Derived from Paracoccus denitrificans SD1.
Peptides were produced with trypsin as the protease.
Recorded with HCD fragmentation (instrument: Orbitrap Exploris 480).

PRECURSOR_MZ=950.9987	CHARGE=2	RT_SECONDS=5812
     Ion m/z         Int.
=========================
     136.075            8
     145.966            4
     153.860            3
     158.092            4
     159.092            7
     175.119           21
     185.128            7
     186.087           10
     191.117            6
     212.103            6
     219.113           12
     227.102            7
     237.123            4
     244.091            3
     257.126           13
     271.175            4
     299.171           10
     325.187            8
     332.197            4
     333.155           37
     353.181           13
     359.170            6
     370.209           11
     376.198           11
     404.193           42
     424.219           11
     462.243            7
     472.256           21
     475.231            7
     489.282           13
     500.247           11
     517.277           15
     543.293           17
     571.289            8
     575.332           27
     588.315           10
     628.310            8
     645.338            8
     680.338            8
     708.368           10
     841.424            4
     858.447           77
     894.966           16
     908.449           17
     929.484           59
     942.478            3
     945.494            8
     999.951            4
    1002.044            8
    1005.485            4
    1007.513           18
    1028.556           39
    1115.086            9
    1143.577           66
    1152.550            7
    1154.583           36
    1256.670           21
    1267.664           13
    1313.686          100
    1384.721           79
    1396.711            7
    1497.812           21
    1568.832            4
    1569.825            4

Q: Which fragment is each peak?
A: y1 +R = 175.119; y3 +TW = 462.243; y4 +L = 575.332; y7 +PAD = 858.447; y8 +A = 929.484; y9 +V = 1028.556; y10 +D = 1143.577; y11 +L = 1256.670; y12 +G = 1313.686; y13 +A = 1384.721; y14 +L = 1497.812; y15 +A = 1568.832; b2 +FA = 219.113; b3 +N = 333.155; b4 +A = 404.193; b5 +L = 517.277; b6 +A = 588.315; b7 +G = 645.338; y1-NH3 = 158.092; y7-NH3 = 841.424; b5-NH3 = 500.247; b6-NH3 = 571.289; b7-NH3 = 628.310; a2 = 191.117; a4 = 376.198; a5 = 489.282; p-NH3++ = 942.478; AL internal = 185.128; AN internal = 186.087; ANA internal = 257.126; NAL internal = 299.171; ANAL internal = 370.209; imm. W = 159.092; y15 M+1 = 1569.825

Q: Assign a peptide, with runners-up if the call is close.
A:
1) FANALAGLDVAPADLTWR | 99%